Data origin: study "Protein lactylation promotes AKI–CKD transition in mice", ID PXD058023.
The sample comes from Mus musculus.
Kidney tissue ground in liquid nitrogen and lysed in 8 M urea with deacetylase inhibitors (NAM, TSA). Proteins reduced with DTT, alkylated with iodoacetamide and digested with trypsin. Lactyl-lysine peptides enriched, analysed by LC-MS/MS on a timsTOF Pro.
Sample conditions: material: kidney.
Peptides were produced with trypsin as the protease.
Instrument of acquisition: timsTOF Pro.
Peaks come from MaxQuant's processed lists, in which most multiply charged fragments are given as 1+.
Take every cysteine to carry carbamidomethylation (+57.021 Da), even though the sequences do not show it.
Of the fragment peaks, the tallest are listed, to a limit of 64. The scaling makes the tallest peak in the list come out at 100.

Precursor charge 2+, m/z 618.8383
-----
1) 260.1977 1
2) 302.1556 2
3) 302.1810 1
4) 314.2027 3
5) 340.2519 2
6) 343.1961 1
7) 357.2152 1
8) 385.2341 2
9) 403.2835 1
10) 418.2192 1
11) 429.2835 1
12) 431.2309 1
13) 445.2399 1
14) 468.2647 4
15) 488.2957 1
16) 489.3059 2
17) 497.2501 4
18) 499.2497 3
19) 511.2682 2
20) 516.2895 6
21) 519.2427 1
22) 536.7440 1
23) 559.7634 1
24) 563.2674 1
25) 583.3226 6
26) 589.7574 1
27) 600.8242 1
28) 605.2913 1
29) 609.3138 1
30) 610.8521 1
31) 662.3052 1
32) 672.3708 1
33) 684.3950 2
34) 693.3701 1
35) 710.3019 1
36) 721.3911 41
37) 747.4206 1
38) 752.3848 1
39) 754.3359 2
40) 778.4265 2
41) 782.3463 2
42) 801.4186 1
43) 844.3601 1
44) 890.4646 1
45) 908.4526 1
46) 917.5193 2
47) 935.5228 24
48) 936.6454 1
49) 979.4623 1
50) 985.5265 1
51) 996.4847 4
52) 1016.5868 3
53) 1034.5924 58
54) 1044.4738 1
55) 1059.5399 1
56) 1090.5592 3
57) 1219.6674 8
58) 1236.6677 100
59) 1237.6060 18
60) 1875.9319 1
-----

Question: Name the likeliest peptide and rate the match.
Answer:
1) AMVK[+86.0368]TMSAALK 0.90

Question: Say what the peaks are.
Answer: 1236.6677 [parent], 1034.5924 [y9], 721.3911 [y7], 935.5228 [y8], 516.2895 [b4], 583.3226 [y10(2+)], 468.2647 [y8(2+)], 314.2027 [y3-17], 1016.5868 [y9-18], 1090.5592 [b10], 499.2497 [b4-17], 489.3059 [y5], 302.1556 [b3], 917.5193 [y8-18], 260.1977 [y2], 343.1961 [SAAL internal]